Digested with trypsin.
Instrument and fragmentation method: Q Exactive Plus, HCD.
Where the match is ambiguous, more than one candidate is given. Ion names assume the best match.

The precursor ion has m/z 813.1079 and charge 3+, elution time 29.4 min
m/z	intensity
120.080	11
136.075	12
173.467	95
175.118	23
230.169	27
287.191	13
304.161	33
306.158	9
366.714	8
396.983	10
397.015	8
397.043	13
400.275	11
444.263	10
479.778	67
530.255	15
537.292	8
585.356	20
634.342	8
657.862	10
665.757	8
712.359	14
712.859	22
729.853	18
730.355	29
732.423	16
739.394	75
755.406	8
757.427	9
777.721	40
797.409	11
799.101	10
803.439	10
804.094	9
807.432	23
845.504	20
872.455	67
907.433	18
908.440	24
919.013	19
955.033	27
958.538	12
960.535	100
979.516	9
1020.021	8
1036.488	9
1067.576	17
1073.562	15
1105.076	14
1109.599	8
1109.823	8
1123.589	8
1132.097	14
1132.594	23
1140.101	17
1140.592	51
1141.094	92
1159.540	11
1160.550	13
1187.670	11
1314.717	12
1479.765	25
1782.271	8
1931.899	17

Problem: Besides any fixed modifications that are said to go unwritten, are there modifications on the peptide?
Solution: Yes, the peptide is modified: a TMT 6/10/11-plex tag on the N-terminus and a TMT 6/10/11-plex tag on K13.

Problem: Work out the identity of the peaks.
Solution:
960.535 b7+
739.394 y11++
479.778 y6++
304.161 y2+
230.169 tag ion
1479.765 b12+
1132.594 b17++ M+1
807.432 parent-NH3+++
175.118 y1+
845.504 b6+
585.356 b4+
919.013 b13++
1067.576 b16++
732.423 b5+
530.255 y4+
1132.097 b17++
287.191 b1+
136.075 immonium Y
1314.717 y10+
400.275 b2+
120.080 immonium F
657.862 y10++
1123.589 b8+
537.292 y7++

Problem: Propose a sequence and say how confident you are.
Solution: [+229.1629]-GLANFLDYGAIDK[+229.1629]APEER
Certainty: 99%
Other possibilities: none found

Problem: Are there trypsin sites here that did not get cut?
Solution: n = 1; after K13.

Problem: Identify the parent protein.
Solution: Elongation factor Tu (CTHT_0065730, G0SGB5, Chaetomium thermophilum), residues 82 to 99.

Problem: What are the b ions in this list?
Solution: b1, b2, b4, b5, b6, b7, b8, b12, b13, b16 and b17.

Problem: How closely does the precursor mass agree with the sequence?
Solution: Calculation gives m/z 813.1091, hence an error of -1.5 ppm.